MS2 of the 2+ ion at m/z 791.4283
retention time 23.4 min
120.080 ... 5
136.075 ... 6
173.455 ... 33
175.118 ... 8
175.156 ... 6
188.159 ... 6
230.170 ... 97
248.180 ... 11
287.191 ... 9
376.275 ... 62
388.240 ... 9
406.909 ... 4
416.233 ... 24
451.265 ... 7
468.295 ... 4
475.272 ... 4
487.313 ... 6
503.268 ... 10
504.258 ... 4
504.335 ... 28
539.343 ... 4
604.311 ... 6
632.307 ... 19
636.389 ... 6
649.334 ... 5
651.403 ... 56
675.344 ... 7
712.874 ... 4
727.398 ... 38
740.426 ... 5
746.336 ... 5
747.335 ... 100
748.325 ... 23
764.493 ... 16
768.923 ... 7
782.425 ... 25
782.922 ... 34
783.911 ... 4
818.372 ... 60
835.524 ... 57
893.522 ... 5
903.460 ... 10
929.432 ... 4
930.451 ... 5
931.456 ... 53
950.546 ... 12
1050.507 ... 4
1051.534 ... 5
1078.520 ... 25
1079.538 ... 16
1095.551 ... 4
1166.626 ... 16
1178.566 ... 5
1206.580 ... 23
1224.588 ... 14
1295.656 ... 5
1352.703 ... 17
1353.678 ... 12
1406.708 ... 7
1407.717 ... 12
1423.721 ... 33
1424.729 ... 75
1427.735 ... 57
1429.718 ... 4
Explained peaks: 120.080 (immonium F) | 230.170 (tag ion) | 287.191 (b1) | 376.275 (y1) | 388.240 (a2) | 416.233 (b2) | 475.272 (a3) | 487.313 (y2-NH3) | 503.268 (b3) | 504.335 (y2) | 604.311 (a4) | 632.307 (b4) | 651.403 (y3) | 747.335 (b5) | 764.493 (y4) | 782.425 (p-H2O++) | 782.922 (p-NH3++) | 818.372 (b6) | 835.524 (y5) | 903.460 (a7) | 931.456 (b7) | 950.546 (y6) | 1078.520 (b8) | 1166.626 (y8) | 1206.580 (b9) | 1295.656 (y9)
Top candidate: (+229.16)-GESEDAIFQK(+229.16)
Estimated probability: 99%
Mods: a TMT 6/10/11-plex tag on the N-terminus and a TMT 6/10/11-plex tag on K10
Elemental formula: C64[13C]8H114N14[15N]2O23
Explained intensity: 62%
Bonds covered: 9 of 9
Precursor neutral mass: 1580.842 Da

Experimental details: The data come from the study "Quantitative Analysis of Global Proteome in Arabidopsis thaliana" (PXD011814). This one is from Arabidopsis thaliana. The sample: material: seedling. Digestion of the proteins employed trypsin. Peptides were fragmented with HCD and the spectra were recorded on Q Exactive.